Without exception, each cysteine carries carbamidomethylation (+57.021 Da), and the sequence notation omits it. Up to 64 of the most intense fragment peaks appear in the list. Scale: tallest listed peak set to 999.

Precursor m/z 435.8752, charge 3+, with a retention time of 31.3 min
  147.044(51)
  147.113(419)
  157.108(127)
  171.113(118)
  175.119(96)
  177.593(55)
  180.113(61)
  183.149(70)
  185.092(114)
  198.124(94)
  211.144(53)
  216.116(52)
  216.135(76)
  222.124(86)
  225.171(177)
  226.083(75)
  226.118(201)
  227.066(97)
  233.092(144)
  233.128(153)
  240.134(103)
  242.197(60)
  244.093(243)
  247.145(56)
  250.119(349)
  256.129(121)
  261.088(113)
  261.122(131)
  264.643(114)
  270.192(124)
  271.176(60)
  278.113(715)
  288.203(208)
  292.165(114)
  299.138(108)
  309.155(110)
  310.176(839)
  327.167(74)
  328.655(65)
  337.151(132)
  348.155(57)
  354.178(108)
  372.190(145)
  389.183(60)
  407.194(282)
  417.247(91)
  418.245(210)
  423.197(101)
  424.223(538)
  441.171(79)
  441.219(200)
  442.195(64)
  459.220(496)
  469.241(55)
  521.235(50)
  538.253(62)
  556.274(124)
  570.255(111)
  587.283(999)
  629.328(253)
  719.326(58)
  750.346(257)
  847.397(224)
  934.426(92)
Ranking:
  DQKSPYYNYK - confident, 99%
Molecular formula: C60H84N14O19
Share of listed intensity explained: 64%
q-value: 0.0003
Neutral mass: 1304.604 Da
Explained peaks: 147.113 y1; 177.593 b3-H2O²⁺; 185.092 int SP; 198.124 int KS-H2O; 216.135 int KS; 226.083 b2-H2O; 227.066 b2-NH3; 233.128 int PY-CO; 244.093 b2; 250.119 int YN-CO; 261.122 int PY; 278.113 int YN; 292.165 y2-H2O; 310.176 y2; 348.155 int SPY; 354.178 b3-H2O; 372.190 b3; 407.194 y3-NH3; 424.223 y3; 442.195 b4-NH3; 459.220 b4; 556.274 b5; 570.255 y4-NH3; 587.283 y4; 750.346 y5; 847.397 y6; 934.426 y7

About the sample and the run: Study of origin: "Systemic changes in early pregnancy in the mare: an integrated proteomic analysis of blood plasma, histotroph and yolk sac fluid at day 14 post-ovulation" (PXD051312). Organism(s): Equus caballus. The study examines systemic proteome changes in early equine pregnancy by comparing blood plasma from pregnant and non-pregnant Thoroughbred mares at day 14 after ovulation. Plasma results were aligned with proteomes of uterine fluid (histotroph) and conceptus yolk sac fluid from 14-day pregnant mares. Protein cleavage by trypsin. Peptide fragmentation: HCD.